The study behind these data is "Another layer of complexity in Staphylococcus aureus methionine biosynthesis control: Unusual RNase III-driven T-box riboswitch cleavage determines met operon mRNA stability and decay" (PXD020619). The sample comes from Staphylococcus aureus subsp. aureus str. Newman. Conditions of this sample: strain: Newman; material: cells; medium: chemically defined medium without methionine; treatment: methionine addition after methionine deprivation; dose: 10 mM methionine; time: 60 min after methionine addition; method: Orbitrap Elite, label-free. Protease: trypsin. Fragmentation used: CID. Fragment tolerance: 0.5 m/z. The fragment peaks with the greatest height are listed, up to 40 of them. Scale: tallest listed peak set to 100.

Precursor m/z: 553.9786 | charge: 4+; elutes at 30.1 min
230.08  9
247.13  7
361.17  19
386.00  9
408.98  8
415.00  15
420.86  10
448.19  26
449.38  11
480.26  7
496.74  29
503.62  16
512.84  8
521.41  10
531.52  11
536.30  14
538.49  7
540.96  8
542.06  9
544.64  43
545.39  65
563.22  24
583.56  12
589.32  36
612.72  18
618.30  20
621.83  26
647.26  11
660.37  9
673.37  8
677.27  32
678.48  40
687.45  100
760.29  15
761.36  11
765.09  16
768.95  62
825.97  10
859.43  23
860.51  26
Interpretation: HMHGFGSHTYSMYNDSGER
Match confidence: 90%
Competing matches: none close
Elemental formula: C93H129N29O31S2 | Calculated monoisotopic mass: 2211.8851 Da | Error: +0.1 ppm | Share of listed intensity explained: 52% | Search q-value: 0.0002
Annotation: 361.17 y3 | 448.19 y4 | 563.22 y5 | 677.27 y6 | 420.86 y7^2 | 496.74 b9^2 | 386.00 b10^3 | 621.83 b11^2 | 415.00 b11^3 | 687.45 b12^2 | 768.95 b13^2 | 825.97 b14^2 | 589.32 b15^3 | 678.48 b12-H2O^2